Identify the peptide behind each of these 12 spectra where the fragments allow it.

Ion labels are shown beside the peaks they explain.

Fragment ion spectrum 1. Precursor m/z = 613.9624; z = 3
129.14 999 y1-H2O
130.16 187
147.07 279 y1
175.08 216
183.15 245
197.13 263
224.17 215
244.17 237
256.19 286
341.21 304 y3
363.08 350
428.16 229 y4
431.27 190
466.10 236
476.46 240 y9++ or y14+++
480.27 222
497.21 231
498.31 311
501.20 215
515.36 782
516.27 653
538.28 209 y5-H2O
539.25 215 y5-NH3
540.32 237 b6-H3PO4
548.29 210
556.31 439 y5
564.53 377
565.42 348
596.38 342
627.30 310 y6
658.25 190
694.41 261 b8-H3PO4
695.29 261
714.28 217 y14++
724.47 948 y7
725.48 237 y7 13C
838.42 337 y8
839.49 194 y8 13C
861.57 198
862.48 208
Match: TSKPGS[Phospho]PGPINPAQSHGK
Confidence: likely, 80%
Lower-ranked matches: TS[Phospho]KPGSPGPINPAQSHGK [long shot, 15%]; T[Phospho]SKPGSPGPINPAQSHGK [long shot, 5%]
Species: Mus musculus

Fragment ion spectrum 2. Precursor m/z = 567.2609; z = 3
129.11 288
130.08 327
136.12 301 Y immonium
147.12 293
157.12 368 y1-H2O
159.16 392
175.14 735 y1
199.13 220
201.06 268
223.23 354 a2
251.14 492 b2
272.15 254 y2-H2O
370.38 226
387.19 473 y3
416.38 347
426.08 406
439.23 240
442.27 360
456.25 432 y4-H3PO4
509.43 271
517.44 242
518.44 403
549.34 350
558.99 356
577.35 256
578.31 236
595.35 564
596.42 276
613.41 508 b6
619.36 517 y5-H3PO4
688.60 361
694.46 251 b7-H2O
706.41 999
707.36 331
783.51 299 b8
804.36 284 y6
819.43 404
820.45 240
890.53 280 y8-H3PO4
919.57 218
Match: HLSSSTVAISYS[Phospho]PDR
Confidence: near certain, 98%
Lower-ranked matches: -
Species: Mus musculus

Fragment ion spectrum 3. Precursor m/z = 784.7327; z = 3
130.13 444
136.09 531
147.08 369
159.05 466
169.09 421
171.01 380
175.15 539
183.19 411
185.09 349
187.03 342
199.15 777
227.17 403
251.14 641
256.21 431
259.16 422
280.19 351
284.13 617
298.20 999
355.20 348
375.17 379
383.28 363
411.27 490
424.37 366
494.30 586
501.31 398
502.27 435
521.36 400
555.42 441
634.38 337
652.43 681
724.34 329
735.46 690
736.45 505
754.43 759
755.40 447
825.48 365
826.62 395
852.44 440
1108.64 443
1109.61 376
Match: unknown

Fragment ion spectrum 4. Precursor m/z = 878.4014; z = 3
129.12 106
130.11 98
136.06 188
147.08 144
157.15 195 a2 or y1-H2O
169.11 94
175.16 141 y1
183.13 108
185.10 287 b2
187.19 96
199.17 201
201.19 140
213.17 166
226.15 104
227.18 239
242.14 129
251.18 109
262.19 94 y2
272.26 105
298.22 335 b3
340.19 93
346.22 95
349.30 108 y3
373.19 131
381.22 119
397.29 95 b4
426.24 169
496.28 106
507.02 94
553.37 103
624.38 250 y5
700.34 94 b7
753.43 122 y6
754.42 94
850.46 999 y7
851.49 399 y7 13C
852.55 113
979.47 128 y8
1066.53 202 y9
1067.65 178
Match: AILVSESS[Phospho]IETEDLSEPEFQSSR
Confidence: toss-up, 45%
Lower-ranked matches: AILVSESSIET[Phospho]EDLSEPEFQSSR [long shot, 30%]; AILVSES[Phospho]SIETEDLSEPEFQSSR [long shot, 10%]; AILVS[Phospho]ESSIETEDLSEPEFQSSR [long shot, 10%]
Species: Mus musculus

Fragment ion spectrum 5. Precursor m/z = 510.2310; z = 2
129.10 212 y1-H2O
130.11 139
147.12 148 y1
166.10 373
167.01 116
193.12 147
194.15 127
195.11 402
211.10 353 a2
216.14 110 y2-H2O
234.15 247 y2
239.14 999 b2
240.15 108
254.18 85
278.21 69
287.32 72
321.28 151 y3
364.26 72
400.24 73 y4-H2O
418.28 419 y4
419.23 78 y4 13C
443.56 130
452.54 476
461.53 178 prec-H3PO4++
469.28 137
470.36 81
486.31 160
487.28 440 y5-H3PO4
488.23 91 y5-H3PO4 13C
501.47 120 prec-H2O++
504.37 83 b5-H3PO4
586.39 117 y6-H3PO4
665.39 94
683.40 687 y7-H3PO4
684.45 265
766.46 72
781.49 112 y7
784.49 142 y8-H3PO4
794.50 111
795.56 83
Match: HTPVS[Phospho]PSSK
Confidence: near certain, 98%
Lower-ranked matches: -
Species: Mus musculus

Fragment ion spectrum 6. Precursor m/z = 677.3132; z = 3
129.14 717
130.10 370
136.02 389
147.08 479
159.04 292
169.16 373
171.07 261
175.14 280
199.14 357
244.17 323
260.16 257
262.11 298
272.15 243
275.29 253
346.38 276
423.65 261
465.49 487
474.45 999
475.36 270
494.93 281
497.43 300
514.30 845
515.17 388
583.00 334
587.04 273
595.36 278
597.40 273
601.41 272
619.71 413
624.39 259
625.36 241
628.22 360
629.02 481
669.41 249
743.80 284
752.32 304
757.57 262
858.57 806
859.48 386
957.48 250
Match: no confident match

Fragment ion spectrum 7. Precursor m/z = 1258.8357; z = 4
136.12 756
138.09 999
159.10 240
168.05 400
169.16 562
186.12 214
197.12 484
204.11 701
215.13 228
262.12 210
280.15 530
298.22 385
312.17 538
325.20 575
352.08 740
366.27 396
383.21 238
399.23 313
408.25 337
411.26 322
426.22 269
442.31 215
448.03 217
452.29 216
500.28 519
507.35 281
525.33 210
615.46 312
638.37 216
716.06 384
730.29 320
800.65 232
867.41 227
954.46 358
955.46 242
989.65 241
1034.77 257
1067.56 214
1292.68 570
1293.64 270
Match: unassigned

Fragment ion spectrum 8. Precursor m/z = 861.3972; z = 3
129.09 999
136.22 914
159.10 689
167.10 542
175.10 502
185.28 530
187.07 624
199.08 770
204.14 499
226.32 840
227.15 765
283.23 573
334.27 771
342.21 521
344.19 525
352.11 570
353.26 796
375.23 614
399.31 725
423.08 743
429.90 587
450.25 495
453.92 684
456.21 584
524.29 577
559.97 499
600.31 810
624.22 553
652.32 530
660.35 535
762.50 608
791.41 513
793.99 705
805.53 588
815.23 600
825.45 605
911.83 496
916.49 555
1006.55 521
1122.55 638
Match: no peptide assigned

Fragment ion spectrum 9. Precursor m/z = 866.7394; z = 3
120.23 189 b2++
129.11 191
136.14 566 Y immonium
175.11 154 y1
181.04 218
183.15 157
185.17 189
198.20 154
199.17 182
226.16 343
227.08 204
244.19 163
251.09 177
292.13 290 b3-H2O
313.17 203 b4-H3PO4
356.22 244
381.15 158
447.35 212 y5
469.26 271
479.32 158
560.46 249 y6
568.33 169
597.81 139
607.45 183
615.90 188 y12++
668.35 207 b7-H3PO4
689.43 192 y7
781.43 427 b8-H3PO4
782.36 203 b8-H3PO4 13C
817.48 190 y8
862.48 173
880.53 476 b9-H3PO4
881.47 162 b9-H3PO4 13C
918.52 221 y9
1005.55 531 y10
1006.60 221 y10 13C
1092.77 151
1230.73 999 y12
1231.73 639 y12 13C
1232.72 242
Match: S[Phospho]AATPEELVYQVPQSTQELSGAGR
Confidence: toss-up, 55%
Lower-ranked matches: SAAT[Phospho]PEELVYQVPQSTQELSGAGR [toss-up, 40%]
Species: Mus musculus

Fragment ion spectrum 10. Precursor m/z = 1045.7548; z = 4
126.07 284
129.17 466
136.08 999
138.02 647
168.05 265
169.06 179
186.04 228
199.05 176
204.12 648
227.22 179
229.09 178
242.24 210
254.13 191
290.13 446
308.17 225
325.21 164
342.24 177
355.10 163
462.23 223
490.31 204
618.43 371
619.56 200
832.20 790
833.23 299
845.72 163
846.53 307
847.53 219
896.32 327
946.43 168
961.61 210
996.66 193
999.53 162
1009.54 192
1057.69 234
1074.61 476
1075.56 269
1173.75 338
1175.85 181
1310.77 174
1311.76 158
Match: no reliable match

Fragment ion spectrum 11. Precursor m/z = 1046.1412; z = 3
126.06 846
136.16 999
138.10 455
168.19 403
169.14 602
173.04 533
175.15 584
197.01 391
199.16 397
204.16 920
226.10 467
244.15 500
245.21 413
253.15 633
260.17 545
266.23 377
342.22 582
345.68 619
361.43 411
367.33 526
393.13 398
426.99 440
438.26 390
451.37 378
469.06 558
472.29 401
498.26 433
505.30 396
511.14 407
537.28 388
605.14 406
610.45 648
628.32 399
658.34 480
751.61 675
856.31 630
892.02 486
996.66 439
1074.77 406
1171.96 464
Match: none found

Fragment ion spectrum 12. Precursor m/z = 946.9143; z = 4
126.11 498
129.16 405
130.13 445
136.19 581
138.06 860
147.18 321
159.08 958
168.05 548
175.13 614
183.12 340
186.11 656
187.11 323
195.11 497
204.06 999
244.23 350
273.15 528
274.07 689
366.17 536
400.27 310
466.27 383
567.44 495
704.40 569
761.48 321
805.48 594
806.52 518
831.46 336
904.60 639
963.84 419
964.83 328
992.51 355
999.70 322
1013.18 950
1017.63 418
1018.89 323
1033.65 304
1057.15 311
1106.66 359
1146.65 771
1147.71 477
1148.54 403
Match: no reliable match

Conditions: The sample comes from Mus musculus. Tandem mass spectra were obtained on Orbitrap Fusion Lumos. The fragment scans are low resolution (about ±0.5 m/z).